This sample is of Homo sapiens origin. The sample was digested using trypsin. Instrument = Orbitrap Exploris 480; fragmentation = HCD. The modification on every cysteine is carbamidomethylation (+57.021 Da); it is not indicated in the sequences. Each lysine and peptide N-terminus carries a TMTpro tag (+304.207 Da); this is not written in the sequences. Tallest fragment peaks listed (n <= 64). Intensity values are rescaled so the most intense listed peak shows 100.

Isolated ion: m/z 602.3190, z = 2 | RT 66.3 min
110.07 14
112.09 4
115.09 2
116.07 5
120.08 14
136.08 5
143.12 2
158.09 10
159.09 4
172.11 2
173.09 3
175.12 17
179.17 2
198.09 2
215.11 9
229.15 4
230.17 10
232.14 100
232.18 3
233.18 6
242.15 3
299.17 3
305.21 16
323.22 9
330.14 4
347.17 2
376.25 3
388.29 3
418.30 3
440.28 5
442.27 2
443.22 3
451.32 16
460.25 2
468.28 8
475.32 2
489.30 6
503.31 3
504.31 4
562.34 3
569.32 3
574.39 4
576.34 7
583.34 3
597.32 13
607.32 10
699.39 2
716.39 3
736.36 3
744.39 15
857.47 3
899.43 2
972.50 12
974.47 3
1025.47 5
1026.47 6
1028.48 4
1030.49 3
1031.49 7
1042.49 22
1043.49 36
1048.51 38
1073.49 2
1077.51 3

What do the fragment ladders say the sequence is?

The precursor, m/z 602.3190 with charge state 2+, has neutral mass 1202.623 Da.

y series (read from the C-terminus; start 19.018, water plus a proton):
y1 175.12: +156.10 = R
y2 232.14: +57.02 = G
y3 347.17: +115.03 = possibly D
y4 460.25: +113.08 = L/I
y5 607.32: +147.07 = F
y6 736.36: +129.04 = E
Remaining mass between the last y ion and MH+: 467.27 = Y with the terminal +304.21

b series read N-terminus first; origin at a proton (1.007):
b1 468.28: +467.27 = Y with the terminal +304.21
b2 597.32: +129.04 = E
b3 744.39: +147.07 = F
b4 857.47: +113.08 = L/I
b5 972.50: +115.03 = possibly D
Difference between MH+ less water and the last b ion: 213.12 = a gap that fits G + R, or N + V (order open)

Sequence with mass gaps: YEFL{115.03}GR. Each L may be isoleucine.

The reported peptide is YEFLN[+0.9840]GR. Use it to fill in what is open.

The gap of 115.03 is N[+0.9840], calculated 115.027.
Its calculated mass is 1202.626 Da, and the precursor gives 1202.623.

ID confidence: very strong, 99%
Fragment ions: 112.09 -> imm R-NH3 | 120.08 -> imm F | 136.08 -> imm Y | 158.09 -> y1-NH3 | 175.12 -> y1 | 215.11 -> y2-NH3 | 232.14 -> y2 | 305.21 -> cleaved tag | 330.14 -> y3-NH3 | 347.17 -> y3 | 440.28 -> a1 | 443.22 -> y4-NH3 | 460.25 -> y4 | 468.28 -> b1 | 569.32 -> a2 | 597.32 -> b2 | 607.32 -> y5 | 716.39 -> a3 | 736.36 -> y6 | 744.39 -> b3 | 857.47 -> b4 | 972.50 -> b5